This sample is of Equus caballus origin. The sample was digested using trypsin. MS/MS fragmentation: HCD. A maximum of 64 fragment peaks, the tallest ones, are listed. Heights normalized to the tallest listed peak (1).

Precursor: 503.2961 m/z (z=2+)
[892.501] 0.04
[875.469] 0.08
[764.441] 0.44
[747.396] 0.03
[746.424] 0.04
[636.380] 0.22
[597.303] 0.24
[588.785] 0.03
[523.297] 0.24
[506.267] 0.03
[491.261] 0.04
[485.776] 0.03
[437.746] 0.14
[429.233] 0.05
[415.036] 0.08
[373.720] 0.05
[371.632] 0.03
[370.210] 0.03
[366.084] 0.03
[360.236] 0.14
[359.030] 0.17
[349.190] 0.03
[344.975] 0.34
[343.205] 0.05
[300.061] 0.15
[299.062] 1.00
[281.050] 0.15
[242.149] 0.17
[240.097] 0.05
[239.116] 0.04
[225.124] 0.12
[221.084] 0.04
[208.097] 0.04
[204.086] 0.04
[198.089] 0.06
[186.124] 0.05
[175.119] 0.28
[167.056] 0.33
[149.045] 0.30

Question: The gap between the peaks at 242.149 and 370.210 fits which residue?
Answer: gap=128.061; residue=glutamine (Q); residue mass=128.059

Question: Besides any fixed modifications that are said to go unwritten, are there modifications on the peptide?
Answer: No.

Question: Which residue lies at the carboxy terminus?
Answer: Arginine [R].

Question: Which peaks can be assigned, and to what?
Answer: y1 = 175.119 | y3 = 360.236 | y4 = 523.297 | y5 = 636.380 | y6 = 764.441 | y7 = 892.501 | b2 = 242.149 | b3 = 370.210 | y3-NH3 = 343.205 | y4-NH3 = 506.267 | y7-NH3 = 875.469 | b2-NH3 = 225.124 | YGK internal = 349.190

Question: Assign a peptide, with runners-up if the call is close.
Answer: IQQLYGKR 0.99